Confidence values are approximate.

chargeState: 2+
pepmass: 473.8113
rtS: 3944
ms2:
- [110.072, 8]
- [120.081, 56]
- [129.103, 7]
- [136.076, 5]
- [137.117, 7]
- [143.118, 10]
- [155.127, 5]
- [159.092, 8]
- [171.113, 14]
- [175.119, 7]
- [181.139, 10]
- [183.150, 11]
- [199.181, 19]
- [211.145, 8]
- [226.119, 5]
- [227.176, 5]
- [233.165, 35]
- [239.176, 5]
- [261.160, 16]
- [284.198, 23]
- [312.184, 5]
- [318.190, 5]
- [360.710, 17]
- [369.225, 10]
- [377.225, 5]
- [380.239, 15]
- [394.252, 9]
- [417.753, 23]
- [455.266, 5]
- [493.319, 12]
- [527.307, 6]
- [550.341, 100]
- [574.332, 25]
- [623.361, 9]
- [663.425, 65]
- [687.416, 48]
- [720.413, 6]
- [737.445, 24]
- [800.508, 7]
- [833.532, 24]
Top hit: LGIIGVVNR[Label:13C(6)]
Confidence: confident, 99%
Runners-up: none found
Modifications: a heavy SILAC label on R9 | Chemical formula: C36[13C]6H77N13O11 | Calculated monoisotopic mass: 945.6067 Da | Matched intensity: 43% | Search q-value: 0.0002 | Organism: Homo sapiens | Neutral mass: 945.608 Da | Order not fixed by the main ion series: V7-N8
Annotation: 181.14: y1+, 394.25: y3+, 493.32: y4+, 550.34: y5+, 663.43: y6+, 833.53: y8+, 171.11: b2+, 284.20: b3+, 377.23: y3-NH3+, 143.12: a2+, 199.18: int. II-CO, 227.18: int. II

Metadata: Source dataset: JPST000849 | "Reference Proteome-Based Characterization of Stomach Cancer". Sample species: Homo sapiens. The sample: strain: SNU-1; material: cells; health: stomach cancer; fraction: fraction 7. Protease used: trypsin. Precursors were fragmented using HCD; instrument: Q Exactive.